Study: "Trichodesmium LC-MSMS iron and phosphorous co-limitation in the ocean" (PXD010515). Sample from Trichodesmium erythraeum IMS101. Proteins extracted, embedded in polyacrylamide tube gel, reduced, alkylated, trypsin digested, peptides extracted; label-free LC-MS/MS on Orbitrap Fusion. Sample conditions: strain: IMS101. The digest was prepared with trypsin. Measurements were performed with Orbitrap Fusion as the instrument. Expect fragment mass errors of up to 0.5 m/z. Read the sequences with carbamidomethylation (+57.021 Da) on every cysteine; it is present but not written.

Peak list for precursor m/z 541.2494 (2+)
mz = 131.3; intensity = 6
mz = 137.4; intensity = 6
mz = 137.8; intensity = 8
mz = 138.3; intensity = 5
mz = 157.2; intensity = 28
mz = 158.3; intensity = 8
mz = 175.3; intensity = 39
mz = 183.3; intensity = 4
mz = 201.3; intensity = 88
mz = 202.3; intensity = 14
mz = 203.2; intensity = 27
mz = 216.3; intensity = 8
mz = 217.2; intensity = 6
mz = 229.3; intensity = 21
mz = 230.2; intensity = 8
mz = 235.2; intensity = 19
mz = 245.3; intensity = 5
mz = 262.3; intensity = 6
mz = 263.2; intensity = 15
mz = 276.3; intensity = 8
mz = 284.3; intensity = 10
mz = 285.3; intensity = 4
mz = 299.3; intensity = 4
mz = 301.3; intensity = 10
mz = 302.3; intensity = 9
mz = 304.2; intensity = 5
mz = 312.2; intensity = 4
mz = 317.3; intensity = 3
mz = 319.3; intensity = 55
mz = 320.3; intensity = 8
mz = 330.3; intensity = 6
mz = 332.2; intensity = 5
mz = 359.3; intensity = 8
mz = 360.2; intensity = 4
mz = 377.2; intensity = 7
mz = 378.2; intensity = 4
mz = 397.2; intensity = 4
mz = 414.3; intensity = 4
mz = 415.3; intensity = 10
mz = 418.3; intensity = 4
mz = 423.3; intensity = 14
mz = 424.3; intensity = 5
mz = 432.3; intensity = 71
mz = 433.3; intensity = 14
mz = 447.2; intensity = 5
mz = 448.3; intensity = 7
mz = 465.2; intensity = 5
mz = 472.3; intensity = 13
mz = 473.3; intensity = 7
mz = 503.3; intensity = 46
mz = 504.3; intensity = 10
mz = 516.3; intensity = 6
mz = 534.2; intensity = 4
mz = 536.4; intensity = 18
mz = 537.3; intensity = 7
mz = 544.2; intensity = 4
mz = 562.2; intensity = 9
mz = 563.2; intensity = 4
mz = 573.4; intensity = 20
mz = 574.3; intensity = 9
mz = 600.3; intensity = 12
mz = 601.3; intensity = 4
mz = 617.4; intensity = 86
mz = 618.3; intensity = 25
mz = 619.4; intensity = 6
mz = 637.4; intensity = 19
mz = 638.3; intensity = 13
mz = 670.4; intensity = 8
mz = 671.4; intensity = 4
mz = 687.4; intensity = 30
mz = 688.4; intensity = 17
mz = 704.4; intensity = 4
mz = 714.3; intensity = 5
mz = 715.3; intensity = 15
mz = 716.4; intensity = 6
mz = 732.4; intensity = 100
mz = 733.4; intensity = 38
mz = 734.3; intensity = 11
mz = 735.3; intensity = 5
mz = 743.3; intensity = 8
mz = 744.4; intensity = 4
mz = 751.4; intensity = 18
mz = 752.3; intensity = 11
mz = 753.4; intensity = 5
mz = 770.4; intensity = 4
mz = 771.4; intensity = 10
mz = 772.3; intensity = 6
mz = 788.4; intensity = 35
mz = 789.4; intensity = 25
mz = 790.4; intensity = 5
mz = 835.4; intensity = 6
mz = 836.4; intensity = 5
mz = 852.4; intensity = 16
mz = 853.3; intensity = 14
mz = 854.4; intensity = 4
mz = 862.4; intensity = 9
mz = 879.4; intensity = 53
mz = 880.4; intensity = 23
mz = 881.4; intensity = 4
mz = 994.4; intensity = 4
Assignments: 175.3 = y1 +R; 262.3 = y2 +S; 319.3 = y3 +G; 432.3 = y4 +L; 503.3 = y5 +A; 617.4 = y6 +N; 732.4 = y7 +D; 879.4 = y8 +F; 994.4 = y9 +D; 203.2 = b2 +SD; 465.2 = b4 +FD; 157.2 = y1-H2O; 301.3 = y3-H2O; 414.3 = y4-H2O; 415.3 = y4-NH3; 600.3 = y6-NH3; 714.3 = y7-H2O; 715.3 = y7-NH3; 862.4 = y8-NH3; 332.2 = b3-H2O; 447.2 = b4-H2O; 562.2 = b5-NH3; 433.3 = y4 M+1; 504.3 = y5 M+1; 563.2 = b5-NH3 M+1; 601.3 = y6-NH3 M+1; 618.3 = y6 M+1; 716.4 = y7-NH3 M+1; 733.4 = y7 M+1; 880.4 = y8 M+1
Proposed sequence: SDFDNALGSR (99%)
Modifications: none | Theoretical neutral mass: 1080.4836 Da | Protein: SPFH domain, Band 7 family protein (Tery_1873, Q114E5) | Position in protein: 150-159 | Organism: Trichodesmium erythraeum